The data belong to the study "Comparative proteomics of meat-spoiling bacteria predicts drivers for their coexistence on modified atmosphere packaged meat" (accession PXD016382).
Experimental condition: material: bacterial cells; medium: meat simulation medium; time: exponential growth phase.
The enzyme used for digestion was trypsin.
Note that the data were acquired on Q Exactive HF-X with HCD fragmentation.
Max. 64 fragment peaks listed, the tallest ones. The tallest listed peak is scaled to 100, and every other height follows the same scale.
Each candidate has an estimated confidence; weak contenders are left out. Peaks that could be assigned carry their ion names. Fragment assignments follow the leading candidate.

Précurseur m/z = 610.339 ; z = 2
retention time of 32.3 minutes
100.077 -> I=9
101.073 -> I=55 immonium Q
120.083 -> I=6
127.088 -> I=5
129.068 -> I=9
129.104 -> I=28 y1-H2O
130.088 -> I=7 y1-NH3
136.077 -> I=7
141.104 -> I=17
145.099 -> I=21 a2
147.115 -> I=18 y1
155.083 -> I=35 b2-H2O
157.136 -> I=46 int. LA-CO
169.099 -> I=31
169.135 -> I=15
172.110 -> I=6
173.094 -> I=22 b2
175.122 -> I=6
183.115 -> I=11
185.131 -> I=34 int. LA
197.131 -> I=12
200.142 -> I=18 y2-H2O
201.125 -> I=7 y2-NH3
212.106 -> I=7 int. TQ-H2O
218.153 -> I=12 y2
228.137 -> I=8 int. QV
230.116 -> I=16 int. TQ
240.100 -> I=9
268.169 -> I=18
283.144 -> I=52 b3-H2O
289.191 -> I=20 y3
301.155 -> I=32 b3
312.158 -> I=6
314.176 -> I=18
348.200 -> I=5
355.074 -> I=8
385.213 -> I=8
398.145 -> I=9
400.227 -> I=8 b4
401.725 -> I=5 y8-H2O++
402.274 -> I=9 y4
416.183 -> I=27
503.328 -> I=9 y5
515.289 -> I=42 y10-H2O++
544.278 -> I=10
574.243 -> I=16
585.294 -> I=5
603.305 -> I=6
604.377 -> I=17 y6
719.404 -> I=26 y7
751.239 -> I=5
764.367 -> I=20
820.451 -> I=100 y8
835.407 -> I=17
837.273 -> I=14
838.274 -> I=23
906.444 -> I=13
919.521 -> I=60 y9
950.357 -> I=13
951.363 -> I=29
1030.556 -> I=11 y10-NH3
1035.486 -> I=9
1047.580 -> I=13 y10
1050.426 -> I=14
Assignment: ATQVTDTTLAAK
Confidence in the match: almost certain
Mods: none | Theoretical neutral mass: 1218.6456 Da | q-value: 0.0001